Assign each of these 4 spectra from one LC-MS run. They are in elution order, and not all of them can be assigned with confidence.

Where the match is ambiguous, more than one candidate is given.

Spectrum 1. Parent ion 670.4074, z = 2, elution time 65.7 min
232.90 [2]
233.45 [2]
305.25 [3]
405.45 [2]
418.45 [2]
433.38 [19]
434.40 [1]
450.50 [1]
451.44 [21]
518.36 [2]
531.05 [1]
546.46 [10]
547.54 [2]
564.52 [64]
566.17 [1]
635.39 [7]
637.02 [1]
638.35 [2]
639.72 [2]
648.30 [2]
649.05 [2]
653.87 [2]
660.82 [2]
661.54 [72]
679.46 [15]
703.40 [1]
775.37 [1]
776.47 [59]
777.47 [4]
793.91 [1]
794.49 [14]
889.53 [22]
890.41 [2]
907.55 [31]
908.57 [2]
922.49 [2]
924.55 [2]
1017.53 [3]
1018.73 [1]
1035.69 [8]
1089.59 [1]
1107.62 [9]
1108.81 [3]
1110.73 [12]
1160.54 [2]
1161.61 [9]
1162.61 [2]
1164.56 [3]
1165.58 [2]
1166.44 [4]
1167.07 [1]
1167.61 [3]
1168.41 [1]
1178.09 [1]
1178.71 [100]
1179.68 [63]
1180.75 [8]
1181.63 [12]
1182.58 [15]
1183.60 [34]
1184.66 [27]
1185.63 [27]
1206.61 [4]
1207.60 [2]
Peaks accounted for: no ion series assigned
Suggested sequence: no reliable match

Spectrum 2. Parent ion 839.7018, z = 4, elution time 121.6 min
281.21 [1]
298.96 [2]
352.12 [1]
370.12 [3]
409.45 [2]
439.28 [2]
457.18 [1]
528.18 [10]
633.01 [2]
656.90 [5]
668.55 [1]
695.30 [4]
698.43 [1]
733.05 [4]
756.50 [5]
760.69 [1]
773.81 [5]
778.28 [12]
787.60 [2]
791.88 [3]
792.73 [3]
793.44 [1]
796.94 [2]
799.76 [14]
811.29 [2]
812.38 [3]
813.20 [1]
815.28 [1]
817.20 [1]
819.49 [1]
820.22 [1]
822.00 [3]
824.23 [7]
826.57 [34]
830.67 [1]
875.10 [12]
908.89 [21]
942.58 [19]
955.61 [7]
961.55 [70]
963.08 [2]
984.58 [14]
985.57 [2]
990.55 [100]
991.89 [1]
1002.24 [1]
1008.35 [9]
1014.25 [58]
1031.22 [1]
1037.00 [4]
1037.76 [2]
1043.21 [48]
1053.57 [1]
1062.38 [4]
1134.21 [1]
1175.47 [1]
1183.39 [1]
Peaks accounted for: no ion series assigned
Suggested sequence: no peptide assigned

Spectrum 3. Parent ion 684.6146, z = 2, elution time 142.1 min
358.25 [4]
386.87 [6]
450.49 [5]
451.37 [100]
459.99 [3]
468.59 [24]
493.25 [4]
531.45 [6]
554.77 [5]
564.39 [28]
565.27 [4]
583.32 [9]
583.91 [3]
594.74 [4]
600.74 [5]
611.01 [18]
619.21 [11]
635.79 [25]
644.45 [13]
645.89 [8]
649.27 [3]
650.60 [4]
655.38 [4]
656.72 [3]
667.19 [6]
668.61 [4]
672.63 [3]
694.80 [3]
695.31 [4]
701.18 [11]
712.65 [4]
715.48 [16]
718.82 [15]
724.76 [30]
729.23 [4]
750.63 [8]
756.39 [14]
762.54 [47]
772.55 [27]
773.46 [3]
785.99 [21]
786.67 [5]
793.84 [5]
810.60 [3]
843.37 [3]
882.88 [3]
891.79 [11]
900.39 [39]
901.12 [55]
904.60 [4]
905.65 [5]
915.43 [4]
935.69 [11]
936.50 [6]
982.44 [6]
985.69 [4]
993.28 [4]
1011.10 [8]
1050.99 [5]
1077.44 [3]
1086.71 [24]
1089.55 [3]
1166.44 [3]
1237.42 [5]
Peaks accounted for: no ion series assigned
Suggested sequence: no peptide assigned

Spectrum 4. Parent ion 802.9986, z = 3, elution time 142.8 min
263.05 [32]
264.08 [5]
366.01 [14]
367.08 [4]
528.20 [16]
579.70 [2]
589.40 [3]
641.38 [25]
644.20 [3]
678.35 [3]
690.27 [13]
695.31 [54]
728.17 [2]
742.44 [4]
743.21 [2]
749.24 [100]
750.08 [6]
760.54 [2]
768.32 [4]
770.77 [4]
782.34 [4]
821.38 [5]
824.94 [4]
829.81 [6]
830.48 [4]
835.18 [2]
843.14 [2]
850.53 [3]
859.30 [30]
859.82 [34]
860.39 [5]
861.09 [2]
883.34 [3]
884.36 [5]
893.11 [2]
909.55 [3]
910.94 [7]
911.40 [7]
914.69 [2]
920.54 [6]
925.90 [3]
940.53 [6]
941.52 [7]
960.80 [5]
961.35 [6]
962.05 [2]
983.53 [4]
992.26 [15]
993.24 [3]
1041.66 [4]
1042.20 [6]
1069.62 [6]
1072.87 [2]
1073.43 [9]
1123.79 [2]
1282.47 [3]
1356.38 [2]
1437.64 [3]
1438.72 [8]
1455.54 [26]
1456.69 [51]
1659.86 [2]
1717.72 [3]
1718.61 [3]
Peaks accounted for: no ion series assigned
Suggested sequence: none found

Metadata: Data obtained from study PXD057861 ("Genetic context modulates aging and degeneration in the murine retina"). Sample: Mus musculus. Sample conditions: material: retina; mixed conditions: nine mouse strains at 4, 12 and 18 months, both sexes, plus pooled carrier channel. The proteins had been digested by trypsin. Instrument and fragmentation method: Orbitrap Eclipse, CID. Fragment m/z values are accurate only to about 0.5.